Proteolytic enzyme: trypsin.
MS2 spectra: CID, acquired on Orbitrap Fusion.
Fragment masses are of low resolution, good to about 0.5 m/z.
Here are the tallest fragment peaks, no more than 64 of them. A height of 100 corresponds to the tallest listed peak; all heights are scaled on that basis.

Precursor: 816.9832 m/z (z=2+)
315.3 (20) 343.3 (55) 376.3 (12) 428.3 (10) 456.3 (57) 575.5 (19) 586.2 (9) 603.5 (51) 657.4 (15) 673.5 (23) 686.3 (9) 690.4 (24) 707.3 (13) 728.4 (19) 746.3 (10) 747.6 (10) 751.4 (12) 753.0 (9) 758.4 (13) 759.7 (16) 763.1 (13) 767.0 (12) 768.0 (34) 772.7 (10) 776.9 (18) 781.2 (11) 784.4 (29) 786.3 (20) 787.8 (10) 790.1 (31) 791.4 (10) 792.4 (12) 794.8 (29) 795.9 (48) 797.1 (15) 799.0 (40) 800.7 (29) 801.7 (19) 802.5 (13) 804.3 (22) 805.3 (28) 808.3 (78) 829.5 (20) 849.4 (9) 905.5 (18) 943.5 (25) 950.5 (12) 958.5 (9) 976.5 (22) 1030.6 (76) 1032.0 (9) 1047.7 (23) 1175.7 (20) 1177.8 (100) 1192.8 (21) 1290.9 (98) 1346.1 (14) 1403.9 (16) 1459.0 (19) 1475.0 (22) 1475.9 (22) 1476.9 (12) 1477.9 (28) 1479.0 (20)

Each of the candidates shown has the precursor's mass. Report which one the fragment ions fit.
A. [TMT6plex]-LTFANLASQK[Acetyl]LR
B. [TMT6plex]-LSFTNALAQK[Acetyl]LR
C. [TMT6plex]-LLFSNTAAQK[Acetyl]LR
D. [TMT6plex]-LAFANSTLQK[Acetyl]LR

[TMT6plex]-LLFSNTAAQK[Acetyl]LR, listed as C. The b and y ion matches total 9 for A, 11 for B, 20 for C and 10 for D.

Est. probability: 99%
Matched peaks: 586.2 (y4) | 657.4 (y5) | 728.4 (y6) | 829.5 (y7) | 943.5 (y8) | 1030.6 (y9) | 1177.8 (y10) | 1290.9 (y11) | 343.3 (b1) | 456.3 (b2) | 603.5 (b3) | 690.4 (b4) | 804.3 (b5) | 905.5 (b6) | 976.5 (b7) | 1047.7 (b8) | 1175.7 (b9) | 1459.0 (b11) | 786.3 (b5-H2O) | 958.5 (b7-H2O) | 315.3 (a1) | 428.3 (a2) | 575.5 (a3) | 808.3 (parent-H2O++)